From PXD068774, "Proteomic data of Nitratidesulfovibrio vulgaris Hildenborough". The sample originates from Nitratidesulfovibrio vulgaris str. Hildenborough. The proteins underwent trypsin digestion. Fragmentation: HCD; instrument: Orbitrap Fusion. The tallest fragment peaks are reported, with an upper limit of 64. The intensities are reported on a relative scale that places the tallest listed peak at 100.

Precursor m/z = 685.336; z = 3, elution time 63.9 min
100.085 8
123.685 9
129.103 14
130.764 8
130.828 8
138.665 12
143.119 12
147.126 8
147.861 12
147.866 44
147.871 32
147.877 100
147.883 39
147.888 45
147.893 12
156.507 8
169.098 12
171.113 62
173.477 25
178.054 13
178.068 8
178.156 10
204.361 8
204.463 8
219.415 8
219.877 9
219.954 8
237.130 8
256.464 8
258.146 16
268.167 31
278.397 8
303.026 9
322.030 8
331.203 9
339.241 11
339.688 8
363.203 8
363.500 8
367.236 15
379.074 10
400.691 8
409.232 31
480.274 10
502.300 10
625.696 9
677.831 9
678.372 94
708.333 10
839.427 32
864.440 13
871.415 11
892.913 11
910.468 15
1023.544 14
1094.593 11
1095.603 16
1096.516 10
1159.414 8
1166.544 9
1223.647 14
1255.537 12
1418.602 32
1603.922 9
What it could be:
  VAVPAVVYC[+57.0215]AC[+57.0215]GEPTAPHR	0.99
Chemical formula: C89H140N26O26S2; Monoisotopic mass: 2052.9874 Da; Share of listed intensity explained: 31%; Bond coverage: 9 of 18; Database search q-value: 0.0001
Fragment ions: a2 143.119; b2 171.113; int(AVP) 268.167; a4 339.241; y6++ 339.688; b4 367.236; y3 409.232; y4 480.274; y6 678.372; y8 864.440; y16++ 892.913; y11 1255.537; y12 1418.602